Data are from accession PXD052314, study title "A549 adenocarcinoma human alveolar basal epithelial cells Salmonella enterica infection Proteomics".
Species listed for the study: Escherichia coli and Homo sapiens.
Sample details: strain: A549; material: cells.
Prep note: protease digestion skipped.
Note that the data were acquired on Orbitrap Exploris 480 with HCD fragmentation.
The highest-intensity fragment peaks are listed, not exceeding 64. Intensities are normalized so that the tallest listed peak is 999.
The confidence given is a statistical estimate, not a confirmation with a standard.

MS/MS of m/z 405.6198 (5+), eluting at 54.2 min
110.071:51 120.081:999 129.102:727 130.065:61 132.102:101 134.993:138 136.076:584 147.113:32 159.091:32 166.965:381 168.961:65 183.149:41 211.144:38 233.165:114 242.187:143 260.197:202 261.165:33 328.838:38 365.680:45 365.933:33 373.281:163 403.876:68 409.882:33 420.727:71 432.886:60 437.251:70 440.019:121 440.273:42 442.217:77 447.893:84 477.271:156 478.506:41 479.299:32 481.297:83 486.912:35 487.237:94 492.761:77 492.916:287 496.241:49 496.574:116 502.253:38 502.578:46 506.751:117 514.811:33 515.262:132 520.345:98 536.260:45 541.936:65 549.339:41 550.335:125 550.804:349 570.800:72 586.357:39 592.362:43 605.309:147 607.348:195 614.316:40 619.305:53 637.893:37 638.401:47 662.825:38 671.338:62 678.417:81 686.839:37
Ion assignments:
  120.081 F immonium
  132.102 y1+
  136.076 Y immonium
  159.091 W immonium
  242.187 y2-H2O+
  260.197 y2+
  373.281 y3+
  409.882 b10+++
  447.893 b11+++
  502.253 b12+++
  506.751 b8++
  520.345 y4+
  570.800 b9++
  605.309 b10-H2O++
  614.316 b10++
  662.825 b11-NH3++
  671.338 b11++
Best hit: PREDRATWKSNYFLKI, probability 99%
PTMs: none
Precursor error: -0.7 ppm
Backbone bonds with an ion: 8 of 15
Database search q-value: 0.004
Order not fixed by the main ion series: P1-W8